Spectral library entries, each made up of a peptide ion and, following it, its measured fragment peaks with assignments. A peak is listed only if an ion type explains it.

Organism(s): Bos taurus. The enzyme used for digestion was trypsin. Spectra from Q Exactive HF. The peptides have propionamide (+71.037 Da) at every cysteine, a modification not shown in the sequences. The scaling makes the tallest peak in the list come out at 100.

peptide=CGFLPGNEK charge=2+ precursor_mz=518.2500
mz 84.045 intens 10 immonium E-H2O,
mz 84.081 intens 34 immonium K-NH3,
mz 86.097 intens 87 immonium L/I,
mz 87.056 intens 13 immonium N,
mz 101.108 intens 7 immonium K,
mz 102.055 intens 12 immonium E,
mz 120.081 intens 45 immonium F,
mz 129.103 intens 40 y1-H2O,
mz 130.087 intens 10 y1-NH3,
mz 147.059 intens 29 a1,
mz 147.113 intens 19 y1,
mz 232.075 intens 32 b2,
mz 269.124 intens 7 internal PGN,
mz 351.150 intens 7 a3,
mz 379.144 intens 76 b3,
mz 398.167 intens 19 internal PGNE,
mz 447.221 intens 6 y4,
mz 544.272 intens 100 y5,
mz 657.355 intens 16 y6
Estimated probability: 99%

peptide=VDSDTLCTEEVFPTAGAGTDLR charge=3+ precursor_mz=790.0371
mz 171.112 intens 14 internal PT-CO,
mz 175.119 intens 23 y1,
mz 181.097 intens 11 internal PT-H2O,
mz 187.107 intens 9 a2,
mz 187.143 intens 7 internal TL-CO,
mz 199.108 intens 14 internal PT,
mz 215.140 intens 7 internal TL,
mz 245.127 intens 6 internal FP,
mz 288.204 intens 49 y2,
mz 360.141 intens 8 internal TEE,
mz 431.219 intens 7 y9++,
mz 479.750 intens 26 y10++,
mz 534.184 intens 14 internal CTEE,
mz 553.280 intens 12 y11++,
mz 561.297 intens 13 y5,
mz 613.279 intens 7 b6-H2O,
mz 631.294 intens 10 b6,
mz 632.329 intens 10 y6,
mz 689.357 intens 55 y7,
mz 760.394 intens 33 y8,
mz 861.439 intens 26 y9,
mz 940.478 intens 18 y10-H2O,
mz 958.495 intens 100 y10,
mz 1087.547 intens 10 y11-H2O,
mz 1105.552 intens 27 y11,
mz 1164.468 intens 16 b10,
mz 1263.528 intens 10 b11
Estimated probability: 98%